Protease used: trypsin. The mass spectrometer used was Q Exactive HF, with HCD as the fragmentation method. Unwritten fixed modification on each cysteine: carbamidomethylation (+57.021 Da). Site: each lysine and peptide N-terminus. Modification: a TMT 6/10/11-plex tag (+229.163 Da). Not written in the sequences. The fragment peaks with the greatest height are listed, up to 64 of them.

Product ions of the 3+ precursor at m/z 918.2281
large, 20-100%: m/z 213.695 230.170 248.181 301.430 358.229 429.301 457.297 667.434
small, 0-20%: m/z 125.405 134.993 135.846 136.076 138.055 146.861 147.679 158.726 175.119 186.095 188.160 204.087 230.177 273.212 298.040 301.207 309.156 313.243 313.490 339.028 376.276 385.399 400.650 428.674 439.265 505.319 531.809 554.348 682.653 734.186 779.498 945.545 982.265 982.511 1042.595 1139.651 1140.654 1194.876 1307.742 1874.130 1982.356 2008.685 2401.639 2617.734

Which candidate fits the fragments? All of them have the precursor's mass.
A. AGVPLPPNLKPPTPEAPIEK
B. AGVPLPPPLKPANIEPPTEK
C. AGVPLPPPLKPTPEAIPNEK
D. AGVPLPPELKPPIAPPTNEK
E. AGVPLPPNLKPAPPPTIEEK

E fits best. Per candidate, the matched b and y ions number 8 for A, 8 for B, 7 for C, 8 for D and 11 for E.

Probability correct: 99%
Marked peaks:
* 230.17 = whole tag
* 273.21 = a1
* 301.21 = b1
* 309.16 = internal-PPN
* 358.23 = b2
* 376.28 = y1
* 429.30 = a3
* 457.30 = b3
* 505.32 = y2
* 554.35 = b4
* 667.43 = b5
* 779.50 = internal-PPNLK
* 945.55 = y6
* 1042.60 = y7
* 1139.65 = y8
* 1140.65 = y8 13C
* 1307.74 = y10
* 1874.13 = y13-H2O